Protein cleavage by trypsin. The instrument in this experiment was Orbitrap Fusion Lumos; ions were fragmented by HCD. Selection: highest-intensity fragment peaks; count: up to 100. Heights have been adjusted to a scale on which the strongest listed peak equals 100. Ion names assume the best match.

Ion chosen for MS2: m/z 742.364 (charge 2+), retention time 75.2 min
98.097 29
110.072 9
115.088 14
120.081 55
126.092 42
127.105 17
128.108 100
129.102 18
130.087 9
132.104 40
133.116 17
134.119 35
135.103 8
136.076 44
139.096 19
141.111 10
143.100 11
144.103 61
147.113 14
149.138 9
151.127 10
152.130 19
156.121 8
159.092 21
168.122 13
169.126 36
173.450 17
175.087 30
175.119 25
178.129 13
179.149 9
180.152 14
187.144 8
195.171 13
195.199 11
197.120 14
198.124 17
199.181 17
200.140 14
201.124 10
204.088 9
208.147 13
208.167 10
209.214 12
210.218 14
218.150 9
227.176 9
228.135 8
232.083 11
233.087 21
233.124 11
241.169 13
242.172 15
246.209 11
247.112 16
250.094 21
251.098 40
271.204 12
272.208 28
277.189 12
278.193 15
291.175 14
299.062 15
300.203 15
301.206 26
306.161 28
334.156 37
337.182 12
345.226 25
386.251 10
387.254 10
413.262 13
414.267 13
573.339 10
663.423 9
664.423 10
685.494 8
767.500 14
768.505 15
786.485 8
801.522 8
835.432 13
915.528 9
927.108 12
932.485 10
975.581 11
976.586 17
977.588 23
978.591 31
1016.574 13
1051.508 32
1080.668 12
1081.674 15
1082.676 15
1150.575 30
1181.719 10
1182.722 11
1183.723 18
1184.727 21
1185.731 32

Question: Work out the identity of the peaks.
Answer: 175.119 = y1, 345.226 = y3, 573.339 = y5, 835.432 = y7, 1051.508 = y9, 1150.575 = y10, 334.156 = b2, 306.161 = a2, 120.081 = Imm-F, 159.092 = Imm-W

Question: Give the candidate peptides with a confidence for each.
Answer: FWVSEFDIDGIR
Assignment confidence: secure

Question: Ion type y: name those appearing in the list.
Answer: y1, y3, y5, y7, y9 and y10.

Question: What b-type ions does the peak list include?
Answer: b2.

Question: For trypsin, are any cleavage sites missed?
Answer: Missed cleavages: none.

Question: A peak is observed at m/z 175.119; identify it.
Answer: The peak at m/z 175.119 belongs to y1, i.e. the last residue (R), charge 1+.